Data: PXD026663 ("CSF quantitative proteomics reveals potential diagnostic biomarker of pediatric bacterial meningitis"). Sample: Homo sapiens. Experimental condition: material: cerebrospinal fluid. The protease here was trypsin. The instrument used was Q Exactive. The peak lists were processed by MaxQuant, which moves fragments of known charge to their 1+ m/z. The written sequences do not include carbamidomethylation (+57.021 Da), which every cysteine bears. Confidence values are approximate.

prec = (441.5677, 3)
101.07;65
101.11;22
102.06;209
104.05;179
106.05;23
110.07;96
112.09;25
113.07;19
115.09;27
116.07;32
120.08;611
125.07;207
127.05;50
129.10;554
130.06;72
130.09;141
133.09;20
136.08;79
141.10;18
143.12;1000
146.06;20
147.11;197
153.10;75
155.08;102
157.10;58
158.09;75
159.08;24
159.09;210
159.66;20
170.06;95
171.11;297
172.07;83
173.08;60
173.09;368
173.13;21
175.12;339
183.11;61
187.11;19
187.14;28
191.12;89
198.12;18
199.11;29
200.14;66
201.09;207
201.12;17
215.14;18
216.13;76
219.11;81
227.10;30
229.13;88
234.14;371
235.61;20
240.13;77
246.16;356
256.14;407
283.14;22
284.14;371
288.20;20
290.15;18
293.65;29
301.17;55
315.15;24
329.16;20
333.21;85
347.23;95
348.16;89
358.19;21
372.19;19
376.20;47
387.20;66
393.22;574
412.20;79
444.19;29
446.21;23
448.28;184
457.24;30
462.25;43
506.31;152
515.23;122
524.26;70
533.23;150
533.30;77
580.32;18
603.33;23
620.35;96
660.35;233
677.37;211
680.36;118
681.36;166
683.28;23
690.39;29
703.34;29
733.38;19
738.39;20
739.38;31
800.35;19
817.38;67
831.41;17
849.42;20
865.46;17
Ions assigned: 175.12 (y1), 246.16 (y2), 393.22 (y3), 506.31 (y4), 620.35 (y5), 677.37 (y6), 446.21 (b4), 703.34 (b7), 817.38 (b8), 158.09 (y1-NH3), 229.13 (y2-NH3), 376.20 (y3-NH3), 603.33 (y5-NH3), 660.35 (y6-NH3), 515.23 (b5-H2O), 800.35 (b8-NH3), 101.11 (a1), 372.19 (SLGN internal), 104.05 (M immonium), 112.09 (R-NH3 immonium), 120.08 (F immonium)
ID: KMDASLGNLFAR
Confidence: firm, 99%
Also possible: -
Formula: C57H95N17O17S
Explained intensity: 30%
Cleavages seen: 7 of 11
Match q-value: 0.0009
Taxon: Homo sapiens
Measured neutral mass: 1321.681 Da
Stretches of unproven order: K1-A4, S5-L6